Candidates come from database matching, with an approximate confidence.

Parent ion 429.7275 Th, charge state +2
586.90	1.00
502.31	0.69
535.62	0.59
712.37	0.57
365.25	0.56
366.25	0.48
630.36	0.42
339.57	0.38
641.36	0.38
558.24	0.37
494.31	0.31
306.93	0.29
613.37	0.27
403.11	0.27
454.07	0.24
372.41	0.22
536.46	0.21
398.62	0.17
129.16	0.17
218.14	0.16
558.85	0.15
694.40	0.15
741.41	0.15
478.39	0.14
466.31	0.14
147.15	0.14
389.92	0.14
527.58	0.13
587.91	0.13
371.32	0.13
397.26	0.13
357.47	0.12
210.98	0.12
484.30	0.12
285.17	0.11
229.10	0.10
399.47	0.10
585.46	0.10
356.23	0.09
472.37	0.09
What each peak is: y1 = 147.15; y2 = 218.14; y3 = 365.25; y4 = 502.31; y5 = 630.36; b2 = 229.10; b4 = 494.31; b5 = 641.36; b6 = 712.37; y1-H2O = 129.16; b6-H2O = 694.40; a4 = 466.31; y5-NH3 or a5 = 613.37
What it could be:
1) (fo)-VTQHFAK - strong, 90%
Modified residues: formylation on the N-terminus | Theoretical neutral mass: 857.4396 Da | Precursor mass error: +1.0 ppm | Matched intensity: 40% | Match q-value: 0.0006 | Observed mass: 857.440 Da | Stretches of unproven order: V1-T2

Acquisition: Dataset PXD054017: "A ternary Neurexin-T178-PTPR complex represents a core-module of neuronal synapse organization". The study covers Mus musculus and Rattus norvegicus. Experimental condition: material: brain membrane fraction; treatment: affinity purification with anti-RTN4R; method: Orbitrap Elite, CID top10. The protease used was trypsin. Fragment masses are of low resolution, good to about 0.5 m/z.